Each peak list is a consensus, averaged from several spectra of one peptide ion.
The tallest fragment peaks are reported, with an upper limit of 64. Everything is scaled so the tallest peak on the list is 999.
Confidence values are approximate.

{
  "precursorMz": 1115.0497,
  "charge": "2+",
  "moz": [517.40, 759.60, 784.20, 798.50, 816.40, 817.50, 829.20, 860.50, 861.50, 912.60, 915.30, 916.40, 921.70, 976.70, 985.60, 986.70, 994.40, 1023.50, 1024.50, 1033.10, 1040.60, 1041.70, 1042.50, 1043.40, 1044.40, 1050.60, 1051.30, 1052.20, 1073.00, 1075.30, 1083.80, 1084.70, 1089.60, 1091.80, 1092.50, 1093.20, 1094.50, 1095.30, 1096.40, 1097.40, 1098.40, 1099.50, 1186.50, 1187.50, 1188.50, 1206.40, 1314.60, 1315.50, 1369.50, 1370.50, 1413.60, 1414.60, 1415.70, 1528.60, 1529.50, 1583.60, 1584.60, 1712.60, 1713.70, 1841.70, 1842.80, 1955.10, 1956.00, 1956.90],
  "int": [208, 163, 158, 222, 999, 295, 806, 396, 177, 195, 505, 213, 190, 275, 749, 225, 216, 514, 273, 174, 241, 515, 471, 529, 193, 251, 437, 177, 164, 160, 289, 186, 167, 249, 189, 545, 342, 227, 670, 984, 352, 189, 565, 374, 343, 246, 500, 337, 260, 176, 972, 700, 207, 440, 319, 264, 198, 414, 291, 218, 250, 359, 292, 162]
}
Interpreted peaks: 517.40 is y4 | 860.50 is y7 +TLE | 1023.50 is y8 +Y | 1186.50 is y9 +Y | 1314.60 is y10 +K | 1413.60 is y11 +V | 1528.60 is y12 +D | 829.20 is y13^2 +K | 994.40 is y16^2 +QSD | 816.40 is b7 | 915.30 is b8 +V | 1043.40 is b9 +K | 1206.40 is b10 +Y | 1369.50 is b11 +Y | 1583.60 is b13 +TL | 1712.60 is b14 +E | 1841.70 is b15 +E | 817.50 is b7+i | 861.50 is y7+i | 916.40 is b8+i | 1024.50 is y8+i | 1044.40 is b9+i | 1187.50 is y9+i | 1315.50 is y10+i | 1370.50 is b11+i | 1414.60 is y11+i | 1529.50 is y12+i | 1584.60 is b13+i | 1713.70 is b14+i | 1842.80 is b15+i
Top hit: [+42.0106]-AEQSDKDVKYYTLEEIQK - 99%
Modified residues: acetylation on the N-terminus | Monoisotopic mass: 2228.0849 Da | Matched intensity: 53% | Source protein: Cytochrome b5 (Cyb5a, P00173) | Location: 2-19 | Organism: Rattus norvegicus

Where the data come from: Sample from Rattus norvegicus. How were the ions fragmented? By CID. Low-resolution MS/MS; allow 0.5 m/z on fragment masses.